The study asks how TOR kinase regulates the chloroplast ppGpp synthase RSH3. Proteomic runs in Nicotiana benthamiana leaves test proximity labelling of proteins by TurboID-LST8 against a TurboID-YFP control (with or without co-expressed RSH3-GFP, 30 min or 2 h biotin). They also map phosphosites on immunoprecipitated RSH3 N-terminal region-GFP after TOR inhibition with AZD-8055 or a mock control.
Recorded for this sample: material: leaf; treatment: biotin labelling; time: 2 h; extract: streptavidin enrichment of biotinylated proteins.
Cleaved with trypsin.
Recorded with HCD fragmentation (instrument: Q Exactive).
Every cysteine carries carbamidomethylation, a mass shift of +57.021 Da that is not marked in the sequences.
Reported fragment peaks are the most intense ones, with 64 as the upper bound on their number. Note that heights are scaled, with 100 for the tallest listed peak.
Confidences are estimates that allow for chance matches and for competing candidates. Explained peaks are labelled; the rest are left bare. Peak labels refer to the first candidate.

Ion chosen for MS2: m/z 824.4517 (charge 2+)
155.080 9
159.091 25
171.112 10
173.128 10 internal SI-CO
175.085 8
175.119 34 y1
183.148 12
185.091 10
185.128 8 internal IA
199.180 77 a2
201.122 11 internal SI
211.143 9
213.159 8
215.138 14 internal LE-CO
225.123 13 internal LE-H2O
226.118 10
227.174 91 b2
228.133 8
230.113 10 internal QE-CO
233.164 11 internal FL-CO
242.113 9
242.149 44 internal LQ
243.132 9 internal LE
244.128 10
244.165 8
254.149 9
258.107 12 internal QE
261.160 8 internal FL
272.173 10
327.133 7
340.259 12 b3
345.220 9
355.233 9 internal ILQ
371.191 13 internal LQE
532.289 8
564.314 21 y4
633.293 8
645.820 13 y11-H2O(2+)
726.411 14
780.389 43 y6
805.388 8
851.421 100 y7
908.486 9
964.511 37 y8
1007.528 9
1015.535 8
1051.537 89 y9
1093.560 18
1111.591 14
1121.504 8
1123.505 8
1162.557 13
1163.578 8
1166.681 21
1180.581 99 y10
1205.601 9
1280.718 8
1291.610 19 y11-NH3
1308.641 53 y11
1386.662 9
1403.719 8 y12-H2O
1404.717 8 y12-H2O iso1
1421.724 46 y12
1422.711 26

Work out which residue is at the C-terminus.
Arginine (R)

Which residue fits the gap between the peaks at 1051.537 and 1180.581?
Difference 129.044, in line with glutamate (E) (residue mass 129.043).

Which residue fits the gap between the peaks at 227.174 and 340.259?
The residue matching the gap of 113.085 is leucine or isoleucine (L/I), residue mass 113.084.

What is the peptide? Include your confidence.
LILQESIASEFLER [confident]

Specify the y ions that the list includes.
y1, y4, y6, y7, y8, y9, y10, y11 and y12.